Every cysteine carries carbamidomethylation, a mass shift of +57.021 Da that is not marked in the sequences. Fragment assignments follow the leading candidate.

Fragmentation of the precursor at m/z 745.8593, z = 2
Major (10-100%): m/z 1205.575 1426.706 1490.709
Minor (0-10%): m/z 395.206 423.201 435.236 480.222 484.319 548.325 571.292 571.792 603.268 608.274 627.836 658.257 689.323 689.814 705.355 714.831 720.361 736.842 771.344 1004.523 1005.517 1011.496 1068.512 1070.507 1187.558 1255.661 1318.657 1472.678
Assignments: [(435.24, "y3 +M[Oxidation]RL"), (548.33, "y4 +L"), (720.36, "y6 +GD"), (1011.50, "y8 +QY"), (1068.51, "y9 +G"), (1205.58, "y10 +H"), (1318.66, "y11 +I"), (423.20, "b4"), (480.22, "b5 +G"), (608.27, "b6 +Q"), (771.34, "b7 +Y"), (1004.52, "y9-CH4SO"), (1187.56, "y10-H2O"), (395.21, "a4"), (736.84, "precursor-H2O++"), (1490.71, "precursor")]
Best candidate: GDIHGQYGDLM[Oxidation]RL (almost certain, 99%)
Modified residues: oxidation on M11
Molecular formula: C63H99N19O21S
Theoretical neutral mass: 1489.6984 Da
Bond coverage: 8 of 12
Residues whose order the peaks leave open: G1-D2, G8-D9, M11-L13

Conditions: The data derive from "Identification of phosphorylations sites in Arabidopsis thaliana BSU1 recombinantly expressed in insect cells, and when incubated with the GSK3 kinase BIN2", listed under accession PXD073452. This sample is of Arabidopsis thaliana origin. Protein cleavage by chymotrypsin.